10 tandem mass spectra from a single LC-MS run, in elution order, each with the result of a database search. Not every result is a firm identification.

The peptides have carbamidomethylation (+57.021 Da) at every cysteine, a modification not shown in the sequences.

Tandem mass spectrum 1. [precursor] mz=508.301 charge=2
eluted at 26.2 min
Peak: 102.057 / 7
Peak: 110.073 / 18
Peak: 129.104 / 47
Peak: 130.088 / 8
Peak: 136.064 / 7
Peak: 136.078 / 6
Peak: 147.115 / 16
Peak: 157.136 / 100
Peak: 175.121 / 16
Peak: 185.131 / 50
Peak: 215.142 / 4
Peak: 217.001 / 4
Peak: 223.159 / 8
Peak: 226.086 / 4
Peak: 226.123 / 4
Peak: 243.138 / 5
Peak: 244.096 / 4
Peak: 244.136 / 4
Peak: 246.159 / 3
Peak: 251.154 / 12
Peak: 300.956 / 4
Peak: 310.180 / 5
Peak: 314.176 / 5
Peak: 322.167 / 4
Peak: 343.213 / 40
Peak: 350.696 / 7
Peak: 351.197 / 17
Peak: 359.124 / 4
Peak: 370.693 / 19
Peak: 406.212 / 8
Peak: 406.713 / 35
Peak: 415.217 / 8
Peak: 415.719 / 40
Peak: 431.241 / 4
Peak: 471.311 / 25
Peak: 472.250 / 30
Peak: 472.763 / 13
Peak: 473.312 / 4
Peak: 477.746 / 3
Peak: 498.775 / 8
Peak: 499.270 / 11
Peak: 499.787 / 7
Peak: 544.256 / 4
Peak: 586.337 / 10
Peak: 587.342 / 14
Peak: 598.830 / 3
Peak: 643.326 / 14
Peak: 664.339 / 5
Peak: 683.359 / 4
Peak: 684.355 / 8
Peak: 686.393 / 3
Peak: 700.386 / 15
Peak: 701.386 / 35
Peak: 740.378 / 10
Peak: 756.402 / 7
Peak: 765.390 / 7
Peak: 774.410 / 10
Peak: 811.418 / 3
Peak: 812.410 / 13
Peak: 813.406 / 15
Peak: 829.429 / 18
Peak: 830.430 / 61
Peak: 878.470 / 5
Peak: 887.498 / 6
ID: KIDQEAAIK
P(correct): 90%
Labelled peaks:
- y1, 147.115
- y7, 774.410
- y8, 887.498
- b7, 756.402
- y1-H2O, 129.104
- y1-NH3, 130.088
- precursor-NH3 2+, 499.787
- imm. E, 102.057

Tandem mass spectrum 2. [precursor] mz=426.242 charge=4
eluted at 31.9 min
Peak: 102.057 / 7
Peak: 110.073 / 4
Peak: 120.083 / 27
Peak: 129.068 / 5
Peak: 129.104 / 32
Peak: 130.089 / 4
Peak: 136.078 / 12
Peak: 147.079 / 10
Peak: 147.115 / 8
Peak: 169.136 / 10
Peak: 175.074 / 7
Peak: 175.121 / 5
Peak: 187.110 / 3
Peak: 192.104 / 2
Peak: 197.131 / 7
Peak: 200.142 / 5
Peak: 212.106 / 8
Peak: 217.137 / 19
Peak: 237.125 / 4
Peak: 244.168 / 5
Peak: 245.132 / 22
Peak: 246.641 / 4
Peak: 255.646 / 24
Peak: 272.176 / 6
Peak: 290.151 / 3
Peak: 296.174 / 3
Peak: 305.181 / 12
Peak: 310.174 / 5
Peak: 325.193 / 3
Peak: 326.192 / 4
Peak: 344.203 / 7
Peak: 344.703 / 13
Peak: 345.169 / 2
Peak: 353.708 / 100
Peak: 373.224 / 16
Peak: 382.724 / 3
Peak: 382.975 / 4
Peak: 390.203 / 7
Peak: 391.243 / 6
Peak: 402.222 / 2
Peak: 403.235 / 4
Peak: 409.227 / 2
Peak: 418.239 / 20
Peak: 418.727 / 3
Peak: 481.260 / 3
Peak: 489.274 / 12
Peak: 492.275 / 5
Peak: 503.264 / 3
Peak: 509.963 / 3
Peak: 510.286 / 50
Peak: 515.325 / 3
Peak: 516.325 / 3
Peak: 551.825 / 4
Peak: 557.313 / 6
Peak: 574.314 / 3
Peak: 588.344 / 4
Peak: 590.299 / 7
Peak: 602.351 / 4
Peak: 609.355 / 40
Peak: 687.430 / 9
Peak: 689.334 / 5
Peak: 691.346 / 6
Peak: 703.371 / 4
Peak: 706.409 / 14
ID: SSPNLTSEAKPAKPFK
P(correct): 90%
Labelled peaks:
- y1, 147.115
- y3, 391.243
- y6, 687.430
- y10 2+, 551.825
- y11 2+, 602.351
- y14 3+, 509.963
- y14 4+, 382.724
- b2, 175.074
- y1-H2O, 129.104
- y1-NH3, 130.089
- a2, 147.079
- imm. E, 102.057
- imm. F, 120.083
- y14 4+ isotope, 382.975

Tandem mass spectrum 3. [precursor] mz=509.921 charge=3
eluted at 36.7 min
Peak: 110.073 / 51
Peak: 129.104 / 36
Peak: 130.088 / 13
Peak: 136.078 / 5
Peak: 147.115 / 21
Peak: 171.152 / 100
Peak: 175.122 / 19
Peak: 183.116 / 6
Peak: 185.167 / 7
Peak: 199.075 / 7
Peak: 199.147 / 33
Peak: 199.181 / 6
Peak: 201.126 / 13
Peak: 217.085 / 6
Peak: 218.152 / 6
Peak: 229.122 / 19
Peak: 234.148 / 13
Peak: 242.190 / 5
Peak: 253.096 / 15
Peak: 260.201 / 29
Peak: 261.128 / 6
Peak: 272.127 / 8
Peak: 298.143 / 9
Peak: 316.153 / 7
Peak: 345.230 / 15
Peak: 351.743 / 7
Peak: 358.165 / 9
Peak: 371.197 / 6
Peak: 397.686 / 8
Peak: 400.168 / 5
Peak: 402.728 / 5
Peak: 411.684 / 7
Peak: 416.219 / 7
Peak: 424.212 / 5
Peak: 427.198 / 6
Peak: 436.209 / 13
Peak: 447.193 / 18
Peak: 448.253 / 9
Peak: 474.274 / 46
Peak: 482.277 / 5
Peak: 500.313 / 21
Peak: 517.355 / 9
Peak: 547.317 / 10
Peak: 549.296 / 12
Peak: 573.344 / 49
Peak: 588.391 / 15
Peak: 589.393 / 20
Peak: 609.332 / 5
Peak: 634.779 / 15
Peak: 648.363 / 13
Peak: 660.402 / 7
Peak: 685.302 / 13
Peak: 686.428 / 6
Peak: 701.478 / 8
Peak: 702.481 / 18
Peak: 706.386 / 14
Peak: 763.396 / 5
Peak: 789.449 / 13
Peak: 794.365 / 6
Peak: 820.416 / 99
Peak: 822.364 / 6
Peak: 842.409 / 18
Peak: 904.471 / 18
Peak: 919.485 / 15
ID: HDFVEGHPYADLK
P(correct): 99%
Labelled peaks:
- y1, 147.115
- y2, 260.201
- y5, 609.332
- y6, 706.386
- b2, 253.096
- b3, 400.168
- b6, 685.302
- b7, 822.364
- b7 2+, 411.684
- b11 2+, 634.779
- y1-H2O, 129.104
- y1-NH3, 130.088
- y2-H2O, 242.190
- a7, 794.365
- imm. H, 110.073
- imm. Y, 136.078
Likely also present: VVGDVLSDSK [z=2] - b2 199.147, y2 234.148, b4 371.197, y4 436.209, y5 549.296, y6 648.363, y7 763.396, y8 820.416, y9 919.485

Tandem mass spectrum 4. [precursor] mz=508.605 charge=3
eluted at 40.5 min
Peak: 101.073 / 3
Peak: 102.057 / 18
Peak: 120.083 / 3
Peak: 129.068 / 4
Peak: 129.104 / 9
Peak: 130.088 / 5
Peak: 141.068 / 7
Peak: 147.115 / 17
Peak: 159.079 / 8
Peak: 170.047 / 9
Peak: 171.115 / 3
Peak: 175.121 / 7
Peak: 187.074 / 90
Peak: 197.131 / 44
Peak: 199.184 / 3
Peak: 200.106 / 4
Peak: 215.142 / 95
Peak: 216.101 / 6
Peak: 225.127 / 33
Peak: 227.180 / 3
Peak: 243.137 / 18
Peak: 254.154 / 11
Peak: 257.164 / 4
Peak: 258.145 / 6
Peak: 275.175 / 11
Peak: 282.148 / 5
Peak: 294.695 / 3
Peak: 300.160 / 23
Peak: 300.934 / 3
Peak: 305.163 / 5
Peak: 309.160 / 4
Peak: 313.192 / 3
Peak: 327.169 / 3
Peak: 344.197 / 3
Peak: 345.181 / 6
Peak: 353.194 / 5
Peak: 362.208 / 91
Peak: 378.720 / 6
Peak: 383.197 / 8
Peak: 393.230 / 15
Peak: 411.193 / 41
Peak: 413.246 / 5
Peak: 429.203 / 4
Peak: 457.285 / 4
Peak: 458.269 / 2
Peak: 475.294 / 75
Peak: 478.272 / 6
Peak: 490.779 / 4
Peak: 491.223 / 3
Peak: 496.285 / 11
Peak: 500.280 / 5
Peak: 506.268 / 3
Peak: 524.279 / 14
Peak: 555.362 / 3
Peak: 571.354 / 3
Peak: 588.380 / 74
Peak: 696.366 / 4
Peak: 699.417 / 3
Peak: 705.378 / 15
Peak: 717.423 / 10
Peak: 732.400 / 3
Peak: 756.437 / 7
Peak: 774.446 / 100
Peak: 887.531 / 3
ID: LGVDMVNVHAAGGQR
P(correct): 45%
Labelled peaks:
- y1, 175.121
- y7, 696.366
- b2, 171.115

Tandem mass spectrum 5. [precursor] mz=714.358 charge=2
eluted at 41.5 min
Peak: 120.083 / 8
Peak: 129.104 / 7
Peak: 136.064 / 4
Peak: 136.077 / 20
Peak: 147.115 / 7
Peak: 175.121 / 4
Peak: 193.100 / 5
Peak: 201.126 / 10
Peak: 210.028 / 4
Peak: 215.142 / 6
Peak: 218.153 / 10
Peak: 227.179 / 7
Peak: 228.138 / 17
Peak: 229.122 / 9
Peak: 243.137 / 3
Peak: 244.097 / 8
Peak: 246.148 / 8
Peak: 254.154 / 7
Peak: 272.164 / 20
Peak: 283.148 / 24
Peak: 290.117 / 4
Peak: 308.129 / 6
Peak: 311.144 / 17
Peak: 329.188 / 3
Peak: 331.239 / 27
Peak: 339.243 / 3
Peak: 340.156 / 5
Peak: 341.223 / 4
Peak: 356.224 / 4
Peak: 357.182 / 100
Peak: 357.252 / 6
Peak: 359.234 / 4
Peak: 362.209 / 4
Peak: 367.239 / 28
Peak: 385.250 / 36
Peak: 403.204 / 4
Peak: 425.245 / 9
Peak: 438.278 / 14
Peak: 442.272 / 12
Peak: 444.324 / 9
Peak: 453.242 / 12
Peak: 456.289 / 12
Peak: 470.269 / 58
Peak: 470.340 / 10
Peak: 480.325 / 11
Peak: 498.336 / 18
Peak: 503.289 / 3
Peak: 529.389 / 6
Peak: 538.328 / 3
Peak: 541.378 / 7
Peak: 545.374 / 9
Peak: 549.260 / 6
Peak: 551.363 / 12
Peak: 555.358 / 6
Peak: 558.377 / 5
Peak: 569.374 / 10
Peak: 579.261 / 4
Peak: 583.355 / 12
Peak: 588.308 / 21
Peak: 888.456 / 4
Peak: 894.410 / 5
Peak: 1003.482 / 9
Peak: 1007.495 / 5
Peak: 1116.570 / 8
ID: YGSIIDTVGNNM[Oxidation]K
P(correct): 90%
Also possible: YFIDSNVPESQK selected as M+1, 10%
Another sequence also explains some of the peaks.
Labelled peaks, assuming the first:
- y1, 147.115
- y5, 579.261
- y8, 894.410
- y9, 1007.495
- b3, 308.129
- y1-H2O, 129.104
- b3-H2O, 290.117
- b4-H2O, 403.204
- b9-H2O, 888.456
- b10-NH3, 1003.482
- a2, 193.100
- imm. Y, 136.077

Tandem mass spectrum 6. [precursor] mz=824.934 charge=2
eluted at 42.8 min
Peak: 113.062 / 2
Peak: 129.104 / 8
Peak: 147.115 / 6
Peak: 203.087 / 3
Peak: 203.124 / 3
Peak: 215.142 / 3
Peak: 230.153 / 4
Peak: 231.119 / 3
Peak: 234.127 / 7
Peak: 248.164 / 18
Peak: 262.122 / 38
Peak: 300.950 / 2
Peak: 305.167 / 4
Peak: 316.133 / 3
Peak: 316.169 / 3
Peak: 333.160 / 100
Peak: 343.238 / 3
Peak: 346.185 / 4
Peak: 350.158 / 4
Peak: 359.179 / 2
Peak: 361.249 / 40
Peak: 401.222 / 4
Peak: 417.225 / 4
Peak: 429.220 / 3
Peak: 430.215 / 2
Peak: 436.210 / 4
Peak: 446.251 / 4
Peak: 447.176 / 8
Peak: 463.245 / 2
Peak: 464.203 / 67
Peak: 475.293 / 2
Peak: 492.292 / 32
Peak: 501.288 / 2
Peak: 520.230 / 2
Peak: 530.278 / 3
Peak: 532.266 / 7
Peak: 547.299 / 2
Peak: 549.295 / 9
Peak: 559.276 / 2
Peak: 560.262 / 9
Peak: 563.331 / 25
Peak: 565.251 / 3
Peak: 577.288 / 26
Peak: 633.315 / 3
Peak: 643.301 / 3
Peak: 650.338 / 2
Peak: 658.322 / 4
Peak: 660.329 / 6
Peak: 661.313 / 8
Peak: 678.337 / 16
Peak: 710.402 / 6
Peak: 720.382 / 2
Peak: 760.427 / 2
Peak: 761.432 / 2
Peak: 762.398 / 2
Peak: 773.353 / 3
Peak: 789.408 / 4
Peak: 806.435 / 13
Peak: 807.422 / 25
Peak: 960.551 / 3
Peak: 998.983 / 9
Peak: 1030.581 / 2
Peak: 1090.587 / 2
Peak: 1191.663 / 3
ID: SKDDINSSVIDTLNK
P(correct): 90%
Labelled peaks:
- y1, 147.115
- y4, 475.293
- y10, 1090.587
- b5, 559.276
- b10 2+, 530.278
- y1-H2O, 129.104

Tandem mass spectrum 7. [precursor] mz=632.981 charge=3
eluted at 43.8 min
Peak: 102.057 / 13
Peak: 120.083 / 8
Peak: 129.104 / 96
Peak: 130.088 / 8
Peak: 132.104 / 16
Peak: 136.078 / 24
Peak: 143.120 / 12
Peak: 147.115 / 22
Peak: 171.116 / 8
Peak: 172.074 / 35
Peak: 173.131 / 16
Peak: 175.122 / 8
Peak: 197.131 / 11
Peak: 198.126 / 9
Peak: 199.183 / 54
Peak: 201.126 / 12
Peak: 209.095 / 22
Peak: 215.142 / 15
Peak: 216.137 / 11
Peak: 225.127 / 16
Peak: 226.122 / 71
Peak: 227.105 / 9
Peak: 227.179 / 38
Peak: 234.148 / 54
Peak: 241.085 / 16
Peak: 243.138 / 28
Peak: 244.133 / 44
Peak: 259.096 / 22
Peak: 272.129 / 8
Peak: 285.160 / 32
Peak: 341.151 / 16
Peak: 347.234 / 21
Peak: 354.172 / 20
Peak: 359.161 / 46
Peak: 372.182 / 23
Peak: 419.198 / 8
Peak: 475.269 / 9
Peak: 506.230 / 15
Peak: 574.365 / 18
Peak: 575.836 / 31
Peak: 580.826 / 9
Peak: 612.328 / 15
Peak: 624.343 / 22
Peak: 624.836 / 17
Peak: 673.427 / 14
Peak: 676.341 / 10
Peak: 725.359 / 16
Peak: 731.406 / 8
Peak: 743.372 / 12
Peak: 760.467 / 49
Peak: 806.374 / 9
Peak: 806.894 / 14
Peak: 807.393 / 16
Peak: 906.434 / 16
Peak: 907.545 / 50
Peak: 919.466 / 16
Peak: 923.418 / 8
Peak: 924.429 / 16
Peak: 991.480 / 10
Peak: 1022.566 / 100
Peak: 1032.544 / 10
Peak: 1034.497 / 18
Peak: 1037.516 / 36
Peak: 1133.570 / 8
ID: NGIYSQTVQYMHSNVR
P(correct): 99%
Labelled peaks:
- y1, 175.122
- y4, 475.269
- y5, 612.328
- y6, 743.372
- y7, 906.434
- y8, 1034.497
- y9, 1133.570
- y12 2+, 725.359
- y13 2+, 806.894
- b2, 172.074
- b3, 285.160
- imm. Y, 136.078
- y13 2+ isotope, 807.393
Likely also present: DKDFSVNIISK [z=2] - y1 147.115, y2 234.148, b2 244.133, y3 347.234, b3 359.161, b4 506.230, y5 574.365, y7 760.467, b7 806.374, b8 919.466, y9 1022.566, b9 1032.544

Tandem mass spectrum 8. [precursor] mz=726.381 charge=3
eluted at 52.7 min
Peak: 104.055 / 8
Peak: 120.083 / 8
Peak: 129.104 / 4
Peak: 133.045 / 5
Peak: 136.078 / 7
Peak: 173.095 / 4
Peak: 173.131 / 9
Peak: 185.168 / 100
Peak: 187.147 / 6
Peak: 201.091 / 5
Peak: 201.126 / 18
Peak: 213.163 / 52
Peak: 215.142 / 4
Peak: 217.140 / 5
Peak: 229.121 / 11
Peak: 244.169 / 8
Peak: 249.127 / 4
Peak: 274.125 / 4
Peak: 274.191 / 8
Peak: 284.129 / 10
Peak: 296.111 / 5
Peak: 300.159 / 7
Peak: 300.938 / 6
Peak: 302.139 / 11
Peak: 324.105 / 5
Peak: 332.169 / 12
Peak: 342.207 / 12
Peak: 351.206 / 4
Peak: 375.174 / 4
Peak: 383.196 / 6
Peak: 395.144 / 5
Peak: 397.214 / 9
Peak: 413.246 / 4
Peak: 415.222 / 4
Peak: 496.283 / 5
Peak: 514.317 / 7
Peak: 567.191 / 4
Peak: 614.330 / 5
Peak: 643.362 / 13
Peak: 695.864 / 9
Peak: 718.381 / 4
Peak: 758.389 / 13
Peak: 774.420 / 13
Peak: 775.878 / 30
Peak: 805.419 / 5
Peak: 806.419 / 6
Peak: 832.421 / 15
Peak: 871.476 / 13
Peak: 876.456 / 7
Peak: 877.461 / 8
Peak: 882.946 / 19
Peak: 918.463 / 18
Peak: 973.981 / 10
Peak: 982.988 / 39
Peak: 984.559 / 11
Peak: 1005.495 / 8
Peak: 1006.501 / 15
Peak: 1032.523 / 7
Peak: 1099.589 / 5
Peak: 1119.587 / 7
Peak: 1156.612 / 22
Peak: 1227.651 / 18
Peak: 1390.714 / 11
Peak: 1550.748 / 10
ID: IVEATICYAGDILDENRPK
P(correct): 99%
Labelled peaks:
- y2, 244.169
- y4, 514.317
- y5, 643.362
- y6, 758.389
- y7, 871.476
- y8, 984.559
- y9, 1099.589
- y10, 1156.612
- y11, 1227.651
- y11 2+, 614.330
- y12, 1390.714
- y12 2+, 695.864
- y13, 1550.748
- y13 2+, 775.878
- y14 2+, 832.421
- y15 2+, 882.946
- y16 2+, 918.463
- y17 2+, 982.988
- y18 2+, 1032.523
- b2, 213.163
- b3, 342.207
- b4, 413.246
- y1-H2O, 129.104
- y17-H2O 2+, 973.981
- b5-H2O, 496.283
- a2, 185.168
- int(AT), 173.095
- int(TI-CO), 187.147
- int(EA), 201.091
- int(TI), 215.142
- int(VE), 229.121
- int(IC), 274.125
- int(EAT-H2O), 284.129
- int(CY-CO), 296.111
- int(VEA), 300.159
- int(EAT), 302.139
- int(CY), 324.105
- int(TIC), 375.174
- int(CYA), 395.144
- int(EATI), 415.222
- imm. C(cam), 133.045
- imm. Y, 136.078
Likely also present: SLMIEASSIEDVR [z=2] - b2 201.126, y2 274.191, b3 332.169, y6 718.381, y7 805.419, y8 876.456, y9 1005.495

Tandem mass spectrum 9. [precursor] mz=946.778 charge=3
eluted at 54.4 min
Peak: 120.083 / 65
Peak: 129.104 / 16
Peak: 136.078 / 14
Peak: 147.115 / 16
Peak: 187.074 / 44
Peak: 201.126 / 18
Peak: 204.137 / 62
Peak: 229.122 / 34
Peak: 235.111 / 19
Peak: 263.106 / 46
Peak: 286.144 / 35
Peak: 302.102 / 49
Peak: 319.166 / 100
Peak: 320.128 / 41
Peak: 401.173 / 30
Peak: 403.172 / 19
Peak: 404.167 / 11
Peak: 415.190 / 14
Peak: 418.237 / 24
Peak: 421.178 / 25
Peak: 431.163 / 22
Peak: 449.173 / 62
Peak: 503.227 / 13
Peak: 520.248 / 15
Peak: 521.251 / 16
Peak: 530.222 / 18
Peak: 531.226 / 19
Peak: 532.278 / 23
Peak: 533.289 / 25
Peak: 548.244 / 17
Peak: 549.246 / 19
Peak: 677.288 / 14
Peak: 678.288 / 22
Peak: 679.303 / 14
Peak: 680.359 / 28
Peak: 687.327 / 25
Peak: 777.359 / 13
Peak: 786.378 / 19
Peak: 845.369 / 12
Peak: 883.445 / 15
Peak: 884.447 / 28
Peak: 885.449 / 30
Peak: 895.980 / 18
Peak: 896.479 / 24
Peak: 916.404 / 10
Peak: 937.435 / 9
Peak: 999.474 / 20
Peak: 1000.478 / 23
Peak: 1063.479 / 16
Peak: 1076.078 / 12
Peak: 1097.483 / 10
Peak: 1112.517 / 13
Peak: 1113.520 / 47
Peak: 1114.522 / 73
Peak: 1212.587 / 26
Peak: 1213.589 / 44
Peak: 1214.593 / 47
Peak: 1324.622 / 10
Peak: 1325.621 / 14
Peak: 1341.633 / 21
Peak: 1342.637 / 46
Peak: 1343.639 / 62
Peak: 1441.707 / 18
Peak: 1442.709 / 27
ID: GGTDGSQLSYMGLPTPNVFAGGENM[Oxidation]HGK
P(correct): 90%
Labelled peaks:
- y1, 147.115
- y2, 204.137
- y8, 845.369
- y9, 916.404
- y10, 1063.479
- y13 2+, 687.327
- y15 2+, 786.378
- b11, 1097.483
- y1-H2O, 129.104
- y10-CH4SO, 999.474
- y12-CH4SO, 1212.587
- imm. F, 120.083
- imm. Y, 136.078
- y10-CH4SO isotope, 1000.478

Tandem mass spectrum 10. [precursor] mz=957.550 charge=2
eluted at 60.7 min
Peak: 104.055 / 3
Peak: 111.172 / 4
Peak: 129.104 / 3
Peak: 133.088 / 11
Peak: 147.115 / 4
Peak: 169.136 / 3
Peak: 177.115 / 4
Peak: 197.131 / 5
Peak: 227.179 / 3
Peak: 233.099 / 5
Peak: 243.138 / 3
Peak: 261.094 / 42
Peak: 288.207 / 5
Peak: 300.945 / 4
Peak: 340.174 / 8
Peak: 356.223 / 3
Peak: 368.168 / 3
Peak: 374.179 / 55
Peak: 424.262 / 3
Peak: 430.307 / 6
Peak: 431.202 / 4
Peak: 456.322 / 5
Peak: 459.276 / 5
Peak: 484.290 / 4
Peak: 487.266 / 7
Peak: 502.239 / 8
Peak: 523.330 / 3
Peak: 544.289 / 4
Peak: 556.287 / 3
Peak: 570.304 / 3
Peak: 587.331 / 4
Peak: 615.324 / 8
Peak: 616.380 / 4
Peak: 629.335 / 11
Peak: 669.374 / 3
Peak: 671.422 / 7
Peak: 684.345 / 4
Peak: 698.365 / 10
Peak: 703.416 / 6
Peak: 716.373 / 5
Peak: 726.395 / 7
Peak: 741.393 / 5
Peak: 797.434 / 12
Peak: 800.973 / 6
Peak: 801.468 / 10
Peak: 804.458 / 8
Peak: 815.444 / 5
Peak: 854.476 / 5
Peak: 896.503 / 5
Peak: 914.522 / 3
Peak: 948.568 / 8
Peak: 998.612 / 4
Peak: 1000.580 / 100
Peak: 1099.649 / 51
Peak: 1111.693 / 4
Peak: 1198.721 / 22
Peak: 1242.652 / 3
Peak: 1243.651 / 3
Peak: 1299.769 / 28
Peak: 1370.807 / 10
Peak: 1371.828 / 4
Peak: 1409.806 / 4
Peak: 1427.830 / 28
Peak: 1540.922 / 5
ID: MELLGATVVPVTSGEGLLK
P(correct): 99%
Labelled peaks:
- y1, 147.115
- y4, 430.307
- y6, 616.380
- y8, 804.458
- y10, 1000.580
- y11, 1099.649
- y12, 1198.721
- y13, 1299.769
- y14, 1370.807
- y15, 1427.830
- y16, 1540.922
- b2, 261.094
- b3, 374.179
- b4, 487.266
- b5, 544.289
- b6, 615.324
- b7, 716.373
- b8, 815.444
- b9, 914.522
- y1-H2O, 129.104
- y15-H2O, 1409.806
- b7-H2O, 698.365
- b8-H2O, 797.434
- b9-H2O, 896.503
- a2, 233.099
- a6, 587.331
- int(VP-CO), 169.136
- int(VP), 197.131
- int(LL), 227.179
- int(EL), 243.138
- int(ELL), 356.223
- imm. M, 104.055

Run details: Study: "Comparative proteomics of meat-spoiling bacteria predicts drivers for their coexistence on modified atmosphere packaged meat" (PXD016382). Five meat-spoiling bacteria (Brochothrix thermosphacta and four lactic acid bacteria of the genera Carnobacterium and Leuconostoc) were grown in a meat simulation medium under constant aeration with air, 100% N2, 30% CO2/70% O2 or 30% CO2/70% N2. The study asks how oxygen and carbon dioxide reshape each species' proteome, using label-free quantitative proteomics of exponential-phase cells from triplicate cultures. Conditions of this sample: material: bacterial cells; medium: meat simulation medium; time: exponential growth phase. Protease: trypsin. Instrument: Q Exactive HF-X; fragmentation: HCD.